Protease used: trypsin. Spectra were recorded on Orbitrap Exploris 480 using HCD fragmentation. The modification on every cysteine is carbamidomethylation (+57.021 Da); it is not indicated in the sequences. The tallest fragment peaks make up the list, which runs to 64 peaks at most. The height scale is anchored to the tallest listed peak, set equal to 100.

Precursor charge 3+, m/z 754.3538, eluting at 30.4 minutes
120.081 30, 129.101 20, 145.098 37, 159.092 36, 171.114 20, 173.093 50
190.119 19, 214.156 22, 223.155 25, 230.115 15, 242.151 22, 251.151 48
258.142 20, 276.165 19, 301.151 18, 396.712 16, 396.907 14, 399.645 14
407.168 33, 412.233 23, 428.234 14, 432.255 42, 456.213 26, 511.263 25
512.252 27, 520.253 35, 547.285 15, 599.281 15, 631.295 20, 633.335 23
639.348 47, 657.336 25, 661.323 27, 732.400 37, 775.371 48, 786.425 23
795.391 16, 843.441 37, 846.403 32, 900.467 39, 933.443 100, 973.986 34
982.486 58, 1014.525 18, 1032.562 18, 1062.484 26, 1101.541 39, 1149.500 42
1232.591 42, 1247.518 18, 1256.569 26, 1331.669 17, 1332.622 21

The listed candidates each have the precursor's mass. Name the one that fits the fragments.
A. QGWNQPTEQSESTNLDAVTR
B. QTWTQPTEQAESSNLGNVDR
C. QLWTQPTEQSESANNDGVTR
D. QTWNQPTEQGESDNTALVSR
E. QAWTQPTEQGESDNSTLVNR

C = QLWTQPTEQSESANNDGVTR.

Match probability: 99%
Fragment ions: y9 (933.44), y7 (775.37), y11 (1149.50), y4 (432.26), imm. W (159.09), y8 (846.40), b4-NH3 (512.25), y6 (661.32), y10 (1062.48), int(QPTE) (456.21), b5 (657.34), b4-H2O (511.26), a2 (214.16), b2 (242.15), y2 (276.17), y5 (547.29), b3 (428.23)